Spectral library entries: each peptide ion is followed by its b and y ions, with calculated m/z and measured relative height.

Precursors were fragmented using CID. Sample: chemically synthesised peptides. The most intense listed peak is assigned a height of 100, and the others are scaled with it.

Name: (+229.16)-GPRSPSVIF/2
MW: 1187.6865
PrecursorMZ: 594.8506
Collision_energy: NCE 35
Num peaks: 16
279.170 11 y2
287.192 3 b1
314.192 3 b4^2+
384.244 3 b2
406.235 13 b6^2+
455.769 54 b7^2+
465.271 2 y4
512.311 100 b8^2+
540.346 5 b3
562.324 22 y5
627.378 3 b4
649.356 1 y6
811.462 4 b6
902.509 5 y8
910.531 37 b7
1023.615 9 b8

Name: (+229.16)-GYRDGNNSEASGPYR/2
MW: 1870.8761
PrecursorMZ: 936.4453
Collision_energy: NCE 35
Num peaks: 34
390.188 1 y7^2+
435.235 1 y3
450.255 4 b2
492.257 7 y4
503.749 1 b7^2+
547.747 1 y10^2+
579.289 6 y5
606.356 14 b3
611.786 4 b9^2+
633.771 7 y12^2+
647.305 2 b10^2+
650.326 51 y6
690.821 2 b11^2+
711.821 1 y13^2+
719.331 2 b12^2+
721.383 75 b4
767.858 6 b13^2+
778.405 4 b5
779.368 6 y7
793.353 4 y14^2+
849.389 28 b14^2+
866.400 12 y8
892.447 18 b6
980.443 5 y9
1006.490 6 b7
1093.522 4 b8
1094.486 4 y10
1151.508 100 y11
1222.565 33 b9
1266.535 19 y12
1293.602 7 b10
1380.634 5 b11
1437.656 6 b12
1697.772 9 b14

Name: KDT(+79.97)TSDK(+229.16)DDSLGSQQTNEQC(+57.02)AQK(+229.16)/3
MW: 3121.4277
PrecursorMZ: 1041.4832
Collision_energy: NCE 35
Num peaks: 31
376.276 3 y1
504.334 2 y2
526.191 2 b4
543.258 2 b7^2+
575.371 2 y3
600.771 6 b8^2+
658.284 8 b9^2+
728.250 4 b6
735.402 6 y4
786.853 1 b12^2+
863.461 5 y5
894.399 2 b14^2+
958.428 2 b15^2+
992.503 11 y6
1008.952 100 b16^2+
1019.471 1 y16^2+
1065.973 1 b17^2+
1106.546 4 y7
1130.494 2 b18^2+
1194.524 3 b19^2+
1198.100 12 y17^2+
1207.594 5 y8
1255.613 2 y18^2+
1299.129 14 y19^2+
1310.058 1 b21^2+
1315.562 2 b9
1335.652 3 y9
1374.087 2 b22^2+
1607.765 1 y12
1807.881 4 y14
1922.908 2 y15

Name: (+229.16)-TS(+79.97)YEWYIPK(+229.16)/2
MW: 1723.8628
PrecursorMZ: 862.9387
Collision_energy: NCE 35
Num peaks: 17
331.218 4 b1
376.276 23 y1
473.328 100 y2
498.216 4 b2
586.413 18 y3
614.334 1 y7^2+
661.280 2 b3
697.833 6 y8^2+
749.476 23 y4
790.322 14 b4
935.555 19 y5
976.401 11 b5
1064.598 10 y6
1139.465 16 b6
1227.661 16 y7
1252.549 40 b7
1349.602 4 b8

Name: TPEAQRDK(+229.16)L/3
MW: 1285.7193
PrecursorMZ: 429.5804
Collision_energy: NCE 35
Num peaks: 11
199.108 9 b2
328.150 5 b3
342.177 23 b6^2+
380.748 11 y4^2+
399.187 11 b4
444.777 11 y5^2+
480.295 36 y6^2+
489.360 2 y2
544.817 100 y7^2+
578.320 9 b8^2+
593.343 39 y8^2+

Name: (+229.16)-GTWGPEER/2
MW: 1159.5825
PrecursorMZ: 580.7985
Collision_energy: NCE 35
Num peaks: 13
175.119 17 y1
287.192 13 b1
304.162 72 y2
388.239 15 b2
530.257 10 y4
574.319 15 b3
587.278 10 y5
631.340 34 b4
728.393 3 b5
773.358 13 y6
857.435 100 b6
874.405 5 y7
986.478 36 b7

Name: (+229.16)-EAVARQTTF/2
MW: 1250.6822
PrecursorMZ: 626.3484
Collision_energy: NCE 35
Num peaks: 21
267.134 14 y2
359.213 45 b1
368.182 2 y3
378.732 58 b5^2+
411.727 2 y7^2+
430.250 36 b2
442.761 23 b6^2+
447.246 3 y8^2+
493.285 33 b7^2+
496.240 9 y4
529.318 87 b3
543.809 100 b8^2+
600.355 52 b4
652.341 10 y5
723.378 27 y6
756.457 17 b5
822.447 24 y7
884.515 2 b6
893.484 62 y8
985.563 5 b7
1086.610 2 b8

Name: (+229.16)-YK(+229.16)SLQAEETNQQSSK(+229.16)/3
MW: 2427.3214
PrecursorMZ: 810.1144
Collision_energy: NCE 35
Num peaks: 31
375.749 10 b2^2+
376.276 29 y1
463.308 19 y2
475.807 10 b4^2+
539.837 29 b5^2+
550.340 76 y3
575.799 14 y8^2+
640.320 76 y9^2+
678.398 57 y4
704.398 67 b8^2+
739.868 33 y11^2+
750.491 29 b2
754.922 52 b9^2+
796.410 38 y12^2+
837.523 5 b3
875.972 95 b11^2+
920.500 29 y6
940.002 100 b12^2+
950.608 19 b4
983.518 33 b13^2+
1018.555 14 y14^2+
1021.548 19 y7
1027.034 10 b14^2+
1078.666 5 b5
1150.590 14 y8
1278.746 5 b7
1279.633 14 y9
1350.670 10 y10
1407.788 10 b8
1508.836 5 b9
1622.879 10 b10

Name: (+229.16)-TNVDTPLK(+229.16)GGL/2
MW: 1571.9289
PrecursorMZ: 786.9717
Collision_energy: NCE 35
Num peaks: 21
331.218 6 b1
358.747 2 y5^2+
445.261 10 b2
515.311 2 y8^2+
544.329 11 b3
564.845 2 y9^2+
603.403 11 y4
621.866 1 y10^2+
659.356 100 b4
664.403 34 b8^2+
692.914 13 b9^2+
716.487 8 y5
721.424 20 b10^2+
760.404 18 b5
813.540 29 y6
857.457 1 b6
914.587 83 y7
970.541 6 b7
1029.614 19 y8
1128.683 5 y9
1242.725 9 y10

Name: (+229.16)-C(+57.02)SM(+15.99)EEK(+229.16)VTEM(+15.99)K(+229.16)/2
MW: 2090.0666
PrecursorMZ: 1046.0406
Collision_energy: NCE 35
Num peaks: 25
376.276 25 y1
390.201 9 b1
477.233 13 b2
523.311 38 y2
605.367 15 y6^2+
620.309 2 b6^2+
624.268 7 b3
652.354 20 y3
669.844 27 b7^2+
734.410 11 y8^2+
753.311 100 b4
784.889 15 b9^2+
807.928 11 y9^2+
851.444 9 y10^2+
852.470 33 y5
858.406 9 b10^2+
882.353 49 b5
1209.728 55 y6
1239.611 31 b6
1338.680 79 b7
1439.727 19 b8
1467.813 11 y8
1568.770 75 b9
1701.880 8 y10
1715.805 24 b10

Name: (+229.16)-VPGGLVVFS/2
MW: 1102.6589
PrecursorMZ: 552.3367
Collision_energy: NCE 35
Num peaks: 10
253.118 26 y2
329.239 11 b1
352.187 9 y3
426.291 100 b2
451.255 4 y4
540.334 2 b4
653.418 6 b5
752.487 30 b6
775.435 15 y8
851.555 60 b7

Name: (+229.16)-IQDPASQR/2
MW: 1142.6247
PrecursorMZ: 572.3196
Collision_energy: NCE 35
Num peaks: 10
175.119 1 y1
343.254 4 b1
461.247 1 y4
471.313 4 b2
558.299 100 y5
586.340 98 b3
754.430 3 b5
801.385 2 y7
841.462 1 b6
969.520 1 b7

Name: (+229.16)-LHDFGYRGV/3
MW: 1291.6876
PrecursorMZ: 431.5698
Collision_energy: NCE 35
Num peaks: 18
175.108 1 y2
240.660 38 b2^2+
298.174 100 b3^2+
331.209 3 y3
343.254 17 b1
349.685 9 y6^2+
371.708 29 b4^2+
400.219 14 b5^2+
407.198 3 y7^2+
475.728 1 y8^2+
480.313 27 b2
481.750 7 b6^2+
494.272 13 y4
551.294 81 y5
588.312 2 b8^2+
595.340 20 b3
698.362 28 y6
813.389 10 y7

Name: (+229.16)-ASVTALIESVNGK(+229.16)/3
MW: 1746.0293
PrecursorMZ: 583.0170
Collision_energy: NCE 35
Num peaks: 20
274.174 2 y3^2+
301.207 2 b1
367.224 3 y5^2+
376.276 16 y1
388.239 1 b2
431.745 7 y6^2+
433.297 42 y2
487.308 4 b3
488.287 3 y7^2+
547.340 100 y3
588.355 1 b4
646.409 10 y4
659.393 14 b5
680.406 3 y11^2+
723.922 2 y12^2+
733.441 9 y5
772.477 39 b6
862.483 3 y6
885.561 11 b7
1014.603 3 b8